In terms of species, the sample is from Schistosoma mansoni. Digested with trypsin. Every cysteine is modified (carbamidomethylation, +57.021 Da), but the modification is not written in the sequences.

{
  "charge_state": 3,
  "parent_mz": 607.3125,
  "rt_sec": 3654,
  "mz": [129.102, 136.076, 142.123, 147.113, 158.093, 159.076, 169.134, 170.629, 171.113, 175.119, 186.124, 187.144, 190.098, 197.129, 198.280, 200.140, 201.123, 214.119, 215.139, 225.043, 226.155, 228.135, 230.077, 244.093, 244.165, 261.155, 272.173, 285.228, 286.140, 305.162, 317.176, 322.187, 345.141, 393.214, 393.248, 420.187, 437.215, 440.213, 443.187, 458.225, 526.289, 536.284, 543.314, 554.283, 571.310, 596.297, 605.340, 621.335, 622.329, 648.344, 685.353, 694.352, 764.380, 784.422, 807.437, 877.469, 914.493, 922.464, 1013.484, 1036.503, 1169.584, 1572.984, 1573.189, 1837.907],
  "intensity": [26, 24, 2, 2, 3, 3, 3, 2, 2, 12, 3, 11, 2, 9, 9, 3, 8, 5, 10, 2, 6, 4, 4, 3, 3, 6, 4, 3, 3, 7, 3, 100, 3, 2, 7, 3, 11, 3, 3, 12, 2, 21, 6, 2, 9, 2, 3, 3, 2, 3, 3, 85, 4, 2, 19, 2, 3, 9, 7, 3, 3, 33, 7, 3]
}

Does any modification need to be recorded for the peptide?
No, there is none to report.

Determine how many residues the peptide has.
Peptide length = 16 residues.

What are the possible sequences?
{"LTENINVNDLSAVDFR": "99%"}

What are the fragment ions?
{"y1-NH3": 158.093, "SA internal": 159.076, "AV internal": 171.113, "y1": 175.119, "NV-CO internal": 186.124, "a2": 187.144, "b2-H2O": 197.129, "NI-CO internal": 200.140, "LS internal": 201.123, "NV internal": 214.119, "b2": 215.139, "NI internal": 228.135, "ND internal": 230.077, "EN internal": 244.093, "AVD internal": 286.140, "y2-NH3": 305.162, "y2": 322.187, "TEN internal": 345.141, "y3-NH3": 420.187, "y3": 437.215, "b4-H2O": 440.213, "NVND internal": 443.187, "b4": 458.225, "y4": 536.284, "a5": 543.314, "b5-NH3": 554.283, "b5": 571.310, "b6": 685.353, "y6": 694.352, "b7": 784.422, "y7": 807.437, "y8": 922.464, "b9": 1013.484, "y9": 1036.503}

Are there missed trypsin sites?
None present.

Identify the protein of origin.
Doublecortin domain-containing protein (A0A3Q0KS32), residues 323 to 338.

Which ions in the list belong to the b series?
b2, b4, b5, b6, b7 and b9.

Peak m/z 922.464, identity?
For m/z 922.464, the assignment is y8: the last 8 residues (DLSAVDFR), charge 1+.